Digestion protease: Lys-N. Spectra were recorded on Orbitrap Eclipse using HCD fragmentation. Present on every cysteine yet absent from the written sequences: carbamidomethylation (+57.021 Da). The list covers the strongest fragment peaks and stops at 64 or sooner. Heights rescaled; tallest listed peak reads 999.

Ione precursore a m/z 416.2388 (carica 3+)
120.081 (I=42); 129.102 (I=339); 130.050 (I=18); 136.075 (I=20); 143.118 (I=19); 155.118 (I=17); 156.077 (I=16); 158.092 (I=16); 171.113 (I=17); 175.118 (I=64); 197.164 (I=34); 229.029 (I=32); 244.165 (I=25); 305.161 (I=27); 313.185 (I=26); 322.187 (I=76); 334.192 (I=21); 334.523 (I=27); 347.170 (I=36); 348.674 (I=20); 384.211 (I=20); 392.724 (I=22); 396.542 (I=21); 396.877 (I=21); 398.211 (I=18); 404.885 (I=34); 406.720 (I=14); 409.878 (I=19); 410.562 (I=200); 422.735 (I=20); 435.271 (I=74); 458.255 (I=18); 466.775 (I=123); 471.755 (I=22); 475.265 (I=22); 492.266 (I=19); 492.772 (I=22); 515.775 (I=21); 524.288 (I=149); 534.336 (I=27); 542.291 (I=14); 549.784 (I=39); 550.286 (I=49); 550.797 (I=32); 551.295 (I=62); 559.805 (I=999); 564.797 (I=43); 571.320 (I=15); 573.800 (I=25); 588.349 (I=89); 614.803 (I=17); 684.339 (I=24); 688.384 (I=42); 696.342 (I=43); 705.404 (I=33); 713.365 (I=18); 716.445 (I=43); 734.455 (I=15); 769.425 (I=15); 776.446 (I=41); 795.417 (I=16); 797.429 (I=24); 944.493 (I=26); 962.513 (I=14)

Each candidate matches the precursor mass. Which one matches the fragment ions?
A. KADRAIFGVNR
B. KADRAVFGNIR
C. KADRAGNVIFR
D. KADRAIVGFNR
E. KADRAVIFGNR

Which one? C, KADRAGNVIFR. Matched b and y fragment ions: 6 for A, 6 for B, 11 for C, 6 for D and 6 for E.

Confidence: confident
Peak identities: 175.118 [y1]; 322.187 [y2]; 435.271 [y3]; 534.336 [y4]; 705.404 [y6]; 776.446 [y7]; 466.775 [y8²⁺]; 524.288 [y9²⁺]; 559.805 [y10²⁺]; 713.365 [b7]; 406.720 [b8²⁺]; 158.092 [y1-NH3]; 305.161 [y2-NH3]; 688.384 [y6-NH3]; 458.255 [y8-NH3²⁺]; 515.775 [y9-NH3²⁺]; 550.797 [y10-H2O²⁺]; 551.295 [y10-NH3²⁺]; 696.342 [b7-NH3]; 348.674 [b7-NH3²⁺]; 795.417 [b8-NH3]; 398.211 [b8-NH3²⁺]; 410.562 [parent-NH3³⁺]; 120.081 [imm. F]